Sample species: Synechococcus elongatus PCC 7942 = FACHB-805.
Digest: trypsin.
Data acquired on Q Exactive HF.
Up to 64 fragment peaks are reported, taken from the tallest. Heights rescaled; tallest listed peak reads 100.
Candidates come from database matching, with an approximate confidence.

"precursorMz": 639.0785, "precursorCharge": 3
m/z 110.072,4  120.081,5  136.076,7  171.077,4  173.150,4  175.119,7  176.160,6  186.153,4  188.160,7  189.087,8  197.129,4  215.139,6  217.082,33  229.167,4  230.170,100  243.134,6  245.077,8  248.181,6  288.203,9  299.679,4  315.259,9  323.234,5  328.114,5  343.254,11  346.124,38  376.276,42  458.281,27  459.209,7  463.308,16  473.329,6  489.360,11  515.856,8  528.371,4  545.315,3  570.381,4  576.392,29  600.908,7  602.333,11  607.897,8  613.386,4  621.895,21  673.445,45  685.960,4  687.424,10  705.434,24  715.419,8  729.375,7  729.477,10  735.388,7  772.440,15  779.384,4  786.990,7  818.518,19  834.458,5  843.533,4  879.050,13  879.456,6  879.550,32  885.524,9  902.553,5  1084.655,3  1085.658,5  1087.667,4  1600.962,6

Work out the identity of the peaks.
m/z 376.276: y1 +K[TMT6plex]
m/z 463.308: y2 +S
m/z 576.392: y3 +I
m/z 673.445: y4 +P
m/z 515.856: y5^2+ +K[TMT6plex]
m/z 600.908: y7^2+ +GI
m/z 685.960: y9^2+ +GI
m/z 729.477: y10^2+ +S
m/z 786.990: y11^2+ +D
m/z 343.254: b1 +[TMT6plex]-L
m/z 458.281: b2 +D
m/z 545.315: b3 +S
m/z 602.333: b4 +G
m/z 715.419: b5 +I
m/z 772.440: b6 +G
m/z 885.524: b7 +I
m/z 621.895: b8^2+ +K[TMT6plex]
m/z 613.386: b8-NH3^2+
m/z 315.259: a1
m/z 687.424: a5
m/z 528.371: int GIK[TMT6plex]
m/z 230.170: whole tag

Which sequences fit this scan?
[TMT6plex]-LDSGIGIK[TMT6plex]PISK[TMT6plex]
Estimated confidence: very strong, 99%
Not ruled out: none in contention